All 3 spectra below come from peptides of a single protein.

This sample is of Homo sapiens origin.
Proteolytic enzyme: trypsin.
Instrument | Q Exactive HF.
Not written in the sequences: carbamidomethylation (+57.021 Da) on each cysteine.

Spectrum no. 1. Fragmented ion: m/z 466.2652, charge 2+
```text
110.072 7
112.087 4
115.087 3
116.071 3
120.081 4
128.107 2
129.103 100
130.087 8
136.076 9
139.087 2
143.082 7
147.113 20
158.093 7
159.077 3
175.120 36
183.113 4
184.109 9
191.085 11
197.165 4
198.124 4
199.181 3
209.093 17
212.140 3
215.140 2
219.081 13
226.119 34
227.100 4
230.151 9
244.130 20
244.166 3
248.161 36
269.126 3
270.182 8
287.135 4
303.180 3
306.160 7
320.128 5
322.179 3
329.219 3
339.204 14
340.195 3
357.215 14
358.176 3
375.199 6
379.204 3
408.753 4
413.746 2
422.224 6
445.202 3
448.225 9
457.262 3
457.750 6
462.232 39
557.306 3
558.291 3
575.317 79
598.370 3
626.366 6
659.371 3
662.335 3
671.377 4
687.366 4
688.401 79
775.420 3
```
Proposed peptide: DKLLSAER, 0.99
Fragment ions: 175.120 [y1], 375.199 [y3], 462.232 [y4], 575.317 [y5], 688.401 [y6], 408.753 [y7^2], 244.130 [b2], 357.215 [b3], 158.093 [y1-NH3], 287.135 [y2-NH3], 358.176 [y3-NH3], 445.202 [y4-NH3], 557.306 [y5-H2O], 558.291 [y5-NH3], 671.377 [y6-NH3], 226.119 [b2-H2O], 339.204 [b3-H2O], 329.219 [a3], 457.262 [parent-H2O^2], 457.750 [parent-NH3^2], 159.077 [int. SA], 112.087 [Imm-R-NH3]

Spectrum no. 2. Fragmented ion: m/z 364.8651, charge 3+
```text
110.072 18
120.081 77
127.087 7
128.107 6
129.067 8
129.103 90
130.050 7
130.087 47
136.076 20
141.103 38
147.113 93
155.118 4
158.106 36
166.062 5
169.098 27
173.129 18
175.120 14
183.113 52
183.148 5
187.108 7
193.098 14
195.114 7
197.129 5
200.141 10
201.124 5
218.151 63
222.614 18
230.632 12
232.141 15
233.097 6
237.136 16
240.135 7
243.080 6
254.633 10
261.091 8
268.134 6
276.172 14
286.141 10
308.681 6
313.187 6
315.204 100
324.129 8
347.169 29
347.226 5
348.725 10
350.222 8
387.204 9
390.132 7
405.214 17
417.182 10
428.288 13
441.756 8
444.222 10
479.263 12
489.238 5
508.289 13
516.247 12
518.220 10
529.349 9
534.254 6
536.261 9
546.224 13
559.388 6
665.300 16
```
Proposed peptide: FKEMELPAK, 0.99
Fragment ions: 147.113 [y1], 218.151 [y2], 315.204 [y3], 158.106 [y3^2], 428.288 [y4], 276.172 [b2], 405.214 [b3], 536.261 [b4], 665.300 [b5], 129.103 [y1-H2O], 130.087 [y1-NH3], 200.141 [y2-H2O], 201.124 [y2-NH3], 387.204 [b3-H2O], 141.103 [int. PA-CO], 169.098 [int. PA], 233.097 [int. EM-CO], 243.080 [int. EM-H2O], 261.091 [int. EM], 390.132 [int. EME], 120.081 [Imm-F]

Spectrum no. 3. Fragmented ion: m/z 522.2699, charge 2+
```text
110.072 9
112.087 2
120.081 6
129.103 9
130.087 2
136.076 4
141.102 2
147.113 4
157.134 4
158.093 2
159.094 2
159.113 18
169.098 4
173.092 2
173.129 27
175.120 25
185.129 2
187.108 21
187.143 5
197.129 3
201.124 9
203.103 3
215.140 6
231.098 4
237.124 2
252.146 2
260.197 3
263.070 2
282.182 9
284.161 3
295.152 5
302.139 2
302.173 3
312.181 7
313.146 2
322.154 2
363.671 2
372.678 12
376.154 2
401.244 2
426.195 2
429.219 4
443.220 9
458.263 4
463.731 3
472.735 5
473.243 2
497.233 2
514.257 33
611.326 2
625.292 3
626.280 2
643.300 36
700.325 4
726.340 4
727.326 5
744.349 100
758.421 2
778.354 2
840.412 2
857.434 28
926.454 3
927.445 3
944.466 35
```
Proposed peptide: VSITEAMHR, 0.99
Fragment ions: 175.120 [y1], 312.181 [y2], 443.220 [y3], 514.257 [y4], 643.300 [y5], 322.154 [y5^2], 744.349 [y6], 372.678 [y6^2], 857.434 [y7], 429.219 [y7^2], 944.466 [y8], 472.735 [y8^2], 187.108 [b2], 401.244 [b4], 158.093 [y1-NH3], 295.152 [y2-NH3], 426.195 [y3-NH3], 497.233 [y4-NH3], 625.292 [y5-H2O], 626.280 [y5-NH3], 313.146 [y5-H2O^2], 726.340 [y6-H2O], 727.326 [y6-NH3], 363.671 [y6-H2O^2], 840.412 [y7-NH3], 926.454 [y8-H2O], 927.445 [y8-NH3], 463.731 [y8-H2O^2], 169.098 [b2-H2O], 282.182 [b3-H2O], 159.113 [a2], 173.129 [int. SI-CO], 187.143 [int. IT-CO], 197.129 [int. IT-H2O], 201.124 [int. SI], 203.103 [int. TE-CO], 215.140 [int. IT], 231.098 [int. TE], 284.161 [int. SIT-H2O], 302.173 [int. SIT], 110.072 [Imm-H], 112.087 [Imm-R-NH3]

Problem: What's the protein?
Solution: Plectin (PLEC, Q15149).